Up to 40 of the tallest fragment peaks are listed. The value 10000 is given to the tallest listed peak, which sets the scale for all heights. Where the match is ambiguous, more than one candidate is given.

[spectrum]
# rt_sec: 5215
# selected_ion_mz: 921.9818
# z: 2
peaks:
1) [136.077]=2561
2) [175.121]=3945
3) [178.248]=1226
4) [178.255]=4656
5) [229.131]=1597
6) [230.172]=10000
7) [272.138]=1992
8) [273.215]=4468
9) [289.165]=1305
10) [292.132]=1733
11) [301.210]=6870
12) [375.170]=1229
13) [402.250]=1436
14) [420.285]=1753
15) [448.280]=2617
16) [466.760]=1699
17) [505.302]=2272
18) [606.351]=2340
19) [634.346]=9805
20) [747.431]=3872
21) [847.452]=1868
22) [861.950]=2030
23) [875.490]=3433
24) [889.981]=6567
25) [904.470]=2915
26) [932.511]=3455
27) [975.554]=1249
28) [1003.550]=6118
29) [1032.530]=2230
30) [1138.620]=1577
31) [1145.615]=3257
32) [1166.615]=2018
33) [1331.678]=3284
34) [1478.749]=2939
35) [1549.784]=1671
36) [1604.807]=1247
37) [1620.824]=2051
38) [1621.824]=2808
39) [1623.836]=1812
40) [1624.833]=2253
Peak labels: 230.172 tag ion; 634.346 b4; 301.210 b1; 889.981 prec-CH4SO++; 1003.550 b8; 273.215 a1; 175.121 y1; 747.431 b5; 932.511 b7; 875.490 b6; 1331.678 y12-CH4SO; 1145.615 y10-CH4SO; 1478.749 y13-CH4SO; 904.470 y8-CH4SO; 448.280 b2; 136.077 Imm-Y; 606.351 a4; 505.302 b3; 1032.530 y9-CH4SO; 1166.615 b9; 272.138 y2-NH3; 847.452 y7-CH4SO; 420.285 a2; 292.132 int. YQ; 1138.620 a9; 402.250 y3; 289.165 y2; 975.554 a8; 375.170 int. M[Oxidation]IN
Interpretation: [TMT6plex]-AFGEIQGAYQM[Oxidation]INR
How sure: 99%
Mods: a TMT 6/10/11-plex tag on the N-terminus and oxidation on M11; Formula: C78[13C]4H128N21[15N]O24S; Calculated mass: 1841.9297 Da; Intensity explained: 81%; Bond coverage: 12 of 13; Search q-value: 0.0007

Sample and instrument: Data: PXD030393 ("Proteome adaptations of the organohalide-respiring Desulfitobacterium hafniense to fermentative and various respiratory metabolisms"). Taxon: Desulfitobacterium hafniense DCB-2. Peptides were generated by digestion with trypsin. Tandem mass spectra were obtained on Orbitrap Fusion Lumos by means of HCD fragmentation.